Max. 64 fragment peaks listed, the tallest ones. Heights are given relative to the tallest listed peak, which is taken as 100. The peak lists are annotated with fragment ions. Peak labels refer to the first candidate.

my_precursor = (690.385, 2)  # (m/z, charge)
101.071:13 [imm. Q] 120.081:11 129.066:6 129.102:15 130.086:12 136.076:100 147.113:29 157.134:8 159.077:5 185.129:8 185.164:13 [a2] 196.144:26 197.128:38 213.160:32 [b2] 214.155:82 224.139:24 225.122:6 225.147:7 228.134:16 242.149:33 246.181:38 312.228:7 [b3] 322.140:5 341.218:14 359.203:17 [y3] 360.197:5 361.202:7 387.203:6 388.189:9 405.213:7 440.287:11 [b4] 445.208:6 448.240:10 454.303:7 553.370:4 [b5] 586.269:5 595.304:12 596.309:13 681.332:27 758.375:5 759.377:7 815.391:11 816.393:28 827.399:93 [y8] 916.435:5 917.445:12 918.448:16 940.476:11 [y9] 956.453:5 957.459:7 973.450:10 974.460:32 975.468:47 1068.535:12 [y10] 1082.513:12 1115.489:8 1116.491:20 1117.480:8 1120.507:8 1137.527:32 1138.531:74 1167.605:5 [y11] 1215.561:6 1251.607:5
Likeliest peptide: VLVQLPGAQDPSR (very likely, 90%)
Mods: none | Theoretical neutral mass: 1378.7569 Da | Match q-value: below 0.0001 | Neutral mass: 1378.755 Da | Residues whose order the peaks leave open: V1-L2, P6-D10, P11-R13
Likely also present: QLYGTGYFSDVK/2 at m/z 689.34, with y1 147.113, b2 242.149, y2 246.181, b3 405.213, y4 448.240, y5 595.304, y6 758.375, y7 815.391, y8 916.435

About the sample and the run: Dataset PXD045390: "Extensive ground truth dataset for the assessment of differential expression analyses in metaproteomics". The peptides result from digestion with trypsin. Measured on Orbitrap Exploris 480 (HCD).